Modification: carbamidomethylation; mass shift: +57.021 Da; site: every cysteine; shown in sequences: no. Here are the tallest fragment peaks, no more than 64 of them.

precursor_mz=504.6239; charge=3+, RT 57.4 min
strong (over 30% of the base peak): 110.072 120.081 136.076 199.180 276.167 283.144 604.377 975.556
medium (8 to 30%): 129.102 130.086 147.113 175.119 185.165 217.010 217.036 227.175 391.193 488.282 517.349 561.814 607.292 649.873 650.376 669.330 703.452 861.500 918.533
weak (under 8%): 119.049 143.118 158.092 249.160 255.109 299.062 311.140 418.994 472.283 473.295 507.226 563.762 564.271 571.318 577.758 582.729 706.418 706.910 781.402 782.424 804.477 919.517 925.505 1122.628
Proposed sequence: LLYFGGGTVSTIKR
Confidence in the match: 99%
Chemical formula: C70H114N18O19; Calculated monoisotopic mass: 1510.8508 Da; Precursor mass error: -0.6 ppm; Cleavages seen: 9 of 13; Source protein: Cyclic-di-AMP phosphodiesterase (IGS65_007480, A0AAX1K1C2); Protein positions: 306-319; Protein's organism: Streptococcus mutans; Order not fixed by the main ion series: G7-T8, T11-K13
Assignments:
  120.081 immonium F
  136.076 immonium Y
  158.092 y1-NH3
  175.119 y1
  199.180 a2
  227.175 b2
  283.144 int(YF-CO)
  311.140 int(YF)
  488.282 y10++
  517.349 y4
  561.814 y11++
  604.377 y5
  703.452 y6
  861.500 y8
  918.533 y9
  975.556 y10
  1122.628 y11

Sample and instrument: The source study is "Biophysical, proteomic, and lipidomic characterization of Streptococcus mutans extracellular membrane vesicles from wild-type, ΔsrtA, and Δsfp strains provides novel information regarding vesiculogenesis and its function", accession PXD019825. Organism: Streptococcus mutans serotype C. Conditions of this sample: material: cytoplasmic membrane; medium: Terleckyj defined medium; genotype: sfp deletion. enzyme=trypsin. Instrument of acquisition: Q Exactive HF.